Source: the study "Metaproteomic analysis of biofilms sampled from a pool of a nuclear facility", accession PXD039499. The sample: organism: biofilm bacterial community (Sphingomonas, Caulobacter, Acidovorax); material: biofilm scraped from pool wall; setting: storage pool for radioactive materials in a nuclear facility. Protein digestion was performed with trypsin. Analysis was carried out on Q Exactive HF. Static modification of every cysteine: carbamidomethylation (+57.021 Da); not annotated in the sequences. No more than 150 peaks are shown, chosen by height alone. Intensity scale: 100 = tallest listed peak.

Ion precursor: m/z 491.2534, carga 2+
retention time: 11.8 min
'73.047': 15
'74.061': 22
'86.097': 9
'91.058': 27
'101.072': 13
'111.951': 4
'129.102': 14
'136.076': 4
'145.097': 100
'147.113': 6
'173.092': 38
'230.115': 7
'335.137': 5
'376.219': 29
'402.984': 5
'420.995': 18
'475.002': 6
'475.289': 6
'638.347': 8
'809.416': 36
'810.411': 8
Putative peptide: TAGNYVTQK (confidence 99%)
PTMs: none | Chemical formula: C42H68N12O15 | Precursor mass error: -0.5 ppm | Explained intensity: 76% | Bond coverage: 6 of 8 | Neutral mass: 980.492 Da
Assignments: [(74.061, "a1"), (101.072, "imm(Q)"), (129.102, "y1-H2O"), (136.076, "imm(Y)"), (145.097, "a2"), (147.113, "y1"), (173.092, "b2"), (230.115, "b3"), (335.137, "internal GNY"), (376.219, "y3"), (475.289, "y4"), (638.347, "y5"), (809.416, "y7")]